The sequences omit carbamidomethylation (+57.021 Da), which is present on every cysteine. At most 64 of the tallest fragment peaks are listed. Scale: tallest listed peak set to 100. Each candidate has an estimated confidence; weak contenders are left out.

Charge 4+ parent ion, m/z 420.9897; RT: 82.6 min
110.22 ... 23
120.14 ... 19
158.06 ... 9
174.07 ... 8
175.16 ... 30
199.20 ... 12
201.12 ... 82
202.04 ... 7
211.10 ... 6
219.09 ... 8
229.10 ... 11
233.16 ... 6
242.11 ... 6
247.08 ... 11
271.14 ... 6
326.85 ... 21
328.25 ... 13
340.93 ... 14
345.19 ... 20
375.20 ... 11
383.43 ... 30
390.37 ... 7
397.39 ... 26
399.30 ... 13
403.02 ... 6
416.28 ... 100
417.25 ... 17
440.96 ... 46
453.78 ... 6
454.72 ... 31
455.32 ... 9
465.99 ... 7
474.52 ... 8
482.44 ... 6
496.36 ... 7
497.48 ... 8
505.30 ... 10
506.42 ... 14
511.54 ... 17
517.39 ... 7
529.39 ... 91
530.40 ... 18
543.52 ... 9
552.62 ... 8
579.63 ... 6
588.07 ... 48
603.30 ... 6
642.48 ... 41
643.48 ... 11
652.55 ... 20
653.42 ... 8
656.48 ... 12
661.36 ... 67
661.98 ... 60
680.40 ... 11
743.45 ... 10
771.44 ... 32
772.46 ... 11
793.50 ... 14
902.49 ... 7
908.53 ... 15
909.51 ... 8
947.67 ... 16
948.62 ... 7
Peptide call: MDLFARPAHLIAGLR
Match confidence: 0.99
Next best: none
Modifications: none
Molecular formula: C76H125N23O18S
Precursor mass error: +0.2 ppm
Bond coverage: 12 of 14
Stretches of unproven order: P7-A8, G13-L14
Marked peaks:
- 110.22: Imm-H
- 120.14: Imm-F
- 175.16: y1
- 219.09: a2
- 229.10: b2-H2O
- 247.08: b2
- 271.14: y2-NH3
- 328.25: y3-NH3
- 345.19: y3
- 390.37: y7^2
- 399.30: y4-NH3
- 416.28: y4
- 417.25: y4 iso1
- 474.52: y9^2
- 517.39: y14^3
- 529.39: y5
- 530.40: y5 iso1
- 552.62: y10^2
- 588.07: y11^2
- 642.48: y6
- 643.48: y6 iso1
- 661.36: y12^2
- 902.49: b8
- 947.67: y9
- 948.62: y9 iso1

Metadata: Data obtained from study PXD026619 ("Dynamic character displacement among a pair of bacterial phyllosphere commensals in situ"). Species in the dataset: Rhizobium sp. Leaf68 and Sphingomonas sp. Leaf257. Digest: trypsin. Acquisition details: instrument Orbitrap Fusion, fragmentation HCD. Fragments were measured at unit resolution, so match them within 0.5 m/z.